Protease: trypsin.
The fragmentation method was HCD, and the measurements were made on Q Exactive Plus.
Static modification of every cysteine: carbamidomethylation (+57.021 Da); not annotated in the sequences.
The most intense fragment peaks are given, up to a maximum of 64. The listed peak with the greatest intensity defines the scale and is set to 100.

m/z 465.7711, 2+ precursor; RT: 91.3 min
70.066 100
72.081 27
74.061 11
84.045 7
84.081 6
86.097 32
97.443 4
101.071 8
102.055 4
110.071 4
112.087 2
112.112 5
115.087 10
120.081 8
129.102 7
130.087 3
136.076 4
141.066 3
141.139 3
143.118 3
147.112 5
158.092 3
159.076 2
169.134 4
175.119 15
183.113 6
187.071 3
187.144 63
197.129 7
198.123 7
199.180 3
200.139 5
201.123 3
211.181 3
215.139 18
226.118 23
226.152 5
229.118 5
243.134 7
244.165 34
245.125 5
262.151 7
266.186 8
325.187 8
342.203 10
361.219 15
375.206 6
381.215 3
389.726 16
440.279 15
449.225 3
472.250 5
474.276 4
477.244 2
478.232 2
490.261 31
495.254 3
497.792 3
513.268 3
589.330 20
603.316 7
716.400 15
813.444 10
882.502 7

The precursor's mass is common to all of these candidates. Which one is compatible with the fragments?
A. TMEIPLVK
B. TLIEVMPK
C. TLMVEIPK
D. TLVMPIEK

Candidate B, TLIEVMPK.

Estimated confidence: almost certain
What each peak is: 147.112 [y(1) +K], 244.165 [y(2) +P], 375.206 [y(3) +M], 474.276 [y(4) +V], 603.316 [y(5) +E], 716.400 [y(6) +I], 215.139 [b(2) +TL], 129.102 [y(1)-H2O], 130.087 [y(1)-NH3], 226.152 [y(2)-H2O], 197.129 [b(2)-H2O], 74.061 [a(1)], 187.144 [a(2)], 201.123 [int. EV-CO], 229.118 [int. EV], 243.134 [int. IE], 342.203 [int. IEV], 70.066 [Imm-P], 72.081 [Imm-V], 84.045 [Imm-E-H2O], 84.081 [Imm-K-NH3], 86.097 [Imm-L/I], 102.055 [Imm-E]